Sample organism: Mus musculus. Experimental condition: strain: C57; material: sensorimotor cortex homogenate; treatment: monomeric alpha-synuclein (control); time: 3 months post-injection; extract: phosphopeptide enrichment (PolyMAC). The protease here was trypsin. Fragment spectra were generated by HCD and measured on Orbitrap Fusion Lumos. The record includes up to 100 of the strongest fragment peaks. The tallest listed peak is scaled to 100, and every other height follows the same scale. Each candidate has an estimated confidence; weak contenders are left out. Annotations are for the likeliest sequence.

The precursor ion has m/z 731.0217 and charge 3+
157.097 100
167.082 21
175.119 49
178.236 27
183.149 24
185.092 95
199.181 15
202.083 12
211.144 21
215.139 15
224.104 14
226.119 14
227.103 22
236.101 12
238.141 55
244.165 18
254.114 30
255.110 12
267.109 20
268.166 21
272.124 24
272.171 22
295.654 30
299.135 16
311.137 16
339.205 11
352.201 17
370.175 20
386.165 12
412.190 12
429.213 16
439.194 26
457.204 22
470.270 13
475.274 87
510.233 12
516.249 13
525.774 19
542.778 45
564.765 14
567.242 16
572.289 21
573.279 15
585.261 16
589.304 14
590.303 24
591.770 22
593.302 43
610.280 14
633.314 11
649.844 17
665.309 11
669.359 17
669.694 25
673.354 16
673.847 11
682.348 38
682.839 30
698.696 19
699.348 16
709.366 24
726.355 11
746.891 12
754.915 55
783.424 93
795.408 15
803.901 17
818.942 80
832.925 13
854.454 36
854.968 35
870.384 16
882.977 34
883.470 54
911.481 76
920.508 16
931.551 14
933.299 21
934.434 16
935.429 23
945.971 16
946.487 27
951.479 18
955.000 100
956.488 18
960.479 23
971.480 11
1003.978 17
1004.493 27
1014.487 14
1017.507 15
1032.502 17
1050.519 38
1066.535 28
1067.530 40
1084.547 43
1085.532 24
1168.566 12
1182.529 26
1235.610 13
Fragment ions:
ion	m/z
a(2)	157.097
b(2)-H2O	167.082
y(1)	175.119
internal PL-CO	183.149
b(2)	185.092
internal SGG	202.083
internal PL	211.144
internal LT	215.139
internal AGP	226.119
y(4)++	238.141
b(3)-H2O	254.114
internal GPL	268.166
b(3)	272.124
y(5)++	295.654
internal PSGG	299.135
b(4)-H2O	311.137
internal AGPL	339.205
y(6)++	352.201
internal PSGGA	370.175
b(5)	386.165
a(6)	429.213
b(6)-H2O	439.194
b(6)	457.204
y(4)	475.274
b(7)-H2O	510.233
y(10)-H3PO4++	542.778
y(5)-H2O	572.289
y(5)-NH3	573.279
b(8)	585.261
y(5)	590.303
y(10)++	591.770
y(11)-H3PO4++	593.302
y(12)-H3PO4++	649.844
y(14)-H3PO4++	754.915
y(15)-H3PO4++	783.424
b(10)	795.408
y(14)++	803.901
y(16)-H3PO4++	818.942
y(17)-H3PO4++	854.454
y(7)	870.384
y(18)-H3PO4++	882.977
y(19)-H3PO4++	911.481
y(20)-H3PO4++	955.000
y(19)++	960.479
y(20)++	1003.978
y(10)-H3PO4	1084.547
y(10)	1182.529
Proposed sequence: SPSGGAAGPLLTPSQS(ph)LDGSRR
ID confidence: about even, 60%
Not ruled out: SPSGGAAGPLLTPS(ph)QSLDGSRR [less likely, 35%]
Species: Mus musculus